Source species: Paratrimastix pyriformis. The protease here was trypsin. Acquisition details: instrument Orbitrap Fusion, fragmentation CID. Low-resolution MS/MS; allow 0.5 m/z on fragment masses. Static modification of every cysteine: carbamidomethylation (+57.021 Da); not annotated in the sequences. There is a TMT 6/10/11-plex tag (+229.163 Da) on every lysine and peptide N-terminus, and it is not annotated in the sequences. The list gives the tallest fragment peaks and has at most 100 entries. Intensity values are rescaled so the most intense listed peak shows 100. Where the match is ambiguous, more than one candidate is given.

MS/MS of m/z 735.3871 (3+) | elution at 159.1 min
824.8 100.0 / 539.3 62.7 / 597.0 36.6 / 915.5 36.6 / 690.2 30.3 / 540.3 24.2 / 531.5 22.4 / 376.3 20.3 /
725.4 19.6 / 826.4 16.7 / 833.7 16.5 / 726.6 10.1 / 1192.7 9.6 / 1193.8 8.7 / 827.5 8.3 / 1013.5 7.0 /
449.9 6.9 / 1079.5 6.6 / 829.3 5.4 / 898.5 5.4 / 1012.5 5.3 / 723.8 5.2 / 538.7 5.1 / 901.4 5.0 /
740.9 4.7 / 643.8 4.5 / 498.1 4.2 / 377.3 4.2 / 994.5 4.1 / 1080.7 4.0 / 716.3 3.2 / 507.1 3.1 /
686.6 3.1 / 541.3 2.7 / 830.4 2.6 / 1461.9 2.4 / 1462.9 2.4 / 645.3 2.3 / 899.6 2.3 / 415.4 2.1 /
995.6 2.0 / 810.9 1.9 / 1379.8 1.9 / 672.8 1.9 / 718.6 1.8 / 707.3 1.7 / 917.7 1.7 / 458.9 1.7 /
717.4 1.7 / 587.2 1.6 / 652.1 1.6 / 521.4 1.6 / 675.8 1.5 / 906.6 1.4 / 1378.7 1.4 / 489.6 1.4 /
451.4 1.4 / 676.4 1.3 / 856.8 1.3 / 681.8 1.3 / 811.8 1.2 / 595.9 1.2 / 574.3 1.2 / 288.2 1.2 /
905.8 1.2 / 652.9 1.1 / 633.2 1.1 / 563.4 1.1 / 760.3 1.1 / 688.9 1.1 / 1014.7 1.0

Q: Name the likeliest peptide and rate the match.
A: NDDAALSYLWTWYK
How sure: 99%

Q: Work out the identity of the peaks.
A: y1 (376.3); y2 (539.3); y3 (725.4); y4 (826.4); y5 (1012.5); b4 (645.3); b5 (716.3); b6 (829.3); b8 (1079.5); b9 (1192.7); b9^2+ (597.0); b10 (1378.7); b10^2+ (690.2); b12^2+ (833.7); y5-H2O (994.5); b7-H2O (898.5); b7-H2O^2+ (449.9); b8-H2O^2+ (531.5); b12-H2O^2+ (824.8); y1 isotope (377.3); b5 isotope (717.4); y3 isotope (726.6); y4 isotope (827.5); b6 isotope (830.4); b7-H2O isotope (899.6); b8 isotope (1080.7); b9 isotope (1193.8)